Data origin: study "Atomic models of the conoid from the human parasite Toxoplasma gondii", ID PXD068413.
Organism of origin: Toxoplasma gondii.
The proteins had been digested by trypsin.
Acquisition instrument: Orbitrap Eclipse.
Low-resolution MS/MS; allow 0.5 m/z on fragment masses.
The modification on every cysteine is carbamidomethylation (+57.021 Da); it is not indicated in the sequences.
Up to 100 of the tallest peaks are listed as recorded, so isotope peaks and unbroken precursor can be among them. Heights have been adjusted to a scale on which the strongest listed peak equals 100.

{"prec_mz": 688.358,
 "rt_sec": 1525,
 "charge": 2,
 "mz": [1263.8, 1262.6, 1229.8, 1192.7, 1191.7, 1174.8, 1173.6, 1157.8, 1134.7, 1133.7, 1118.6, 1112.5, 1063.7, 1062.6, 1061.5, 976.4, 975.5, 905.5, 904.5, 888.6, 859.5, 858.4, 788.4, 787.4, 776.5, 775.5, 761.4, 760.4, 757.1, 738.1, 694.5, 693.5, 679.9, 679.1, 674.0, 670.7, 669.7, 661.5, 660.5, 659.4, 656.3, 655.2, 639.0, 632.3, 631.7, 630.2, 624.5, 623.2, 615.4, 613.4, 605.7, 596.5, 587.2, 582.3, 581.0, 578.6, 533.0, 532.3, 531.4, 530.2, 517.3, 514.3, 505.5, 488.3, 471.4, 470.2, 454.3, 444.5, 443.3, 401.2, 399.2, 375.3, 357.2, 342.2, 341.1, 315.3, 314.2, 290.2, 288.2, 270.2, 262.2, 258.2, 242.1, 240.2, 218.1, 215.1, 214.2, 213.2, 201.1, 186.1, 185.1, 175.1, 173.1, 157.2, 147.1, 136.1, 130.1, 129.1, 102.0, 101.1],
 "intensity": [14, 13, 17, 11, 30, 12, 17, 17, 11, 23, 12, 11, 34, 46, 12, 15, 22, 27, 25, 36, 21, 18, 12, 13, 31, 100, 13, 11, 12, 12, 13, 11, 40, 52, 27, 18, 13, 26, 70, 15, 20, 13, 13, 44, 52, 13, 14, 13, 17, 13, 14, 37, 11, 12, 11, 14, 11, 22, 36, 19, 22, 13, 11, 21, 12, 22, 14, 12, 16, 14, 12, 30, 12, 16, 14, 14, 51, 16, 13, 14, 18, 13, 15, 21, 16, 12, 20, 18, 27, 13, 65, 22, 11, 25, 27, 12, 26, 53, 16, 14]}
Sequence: IAESSLN(+0.98)ELRDK
Match probability: 0.95
Chemical formula: C57H98N16O23
Explained intensity: 44%
Protein match: Uncharacterized protein (TGME49_308860, A0A125YYN9)
Location: 335-346
Taxon: Toxoplasma gondii
Precursor neutral mass: 1374.701 Da
Residues the ladder does not order: L9-R10
Peak assignments:
147.1,y1
262.2,y2
531.4,y4
660.5,y5
775.5,y6
888.6,y7
975.5,y8
1062.6,y9
1191.7,y10
596.5,y10^2+
1262.6,y11
632.3,y11^2+
185.1,b2
314.2,b3
401.2,b4
488.3,b5
1229.8,b11
129.1,y1-H2O
1173.6,y10-H2O
470.2,b5-H2O
157.2,a2
679.1,precursor-H2O^2+
661.5,y5 13C
776.5,y6 13C
976.4,y8 13C
1063.7,y9 13C
1174.8,y10-H2O 13C
1192.7,y10 13C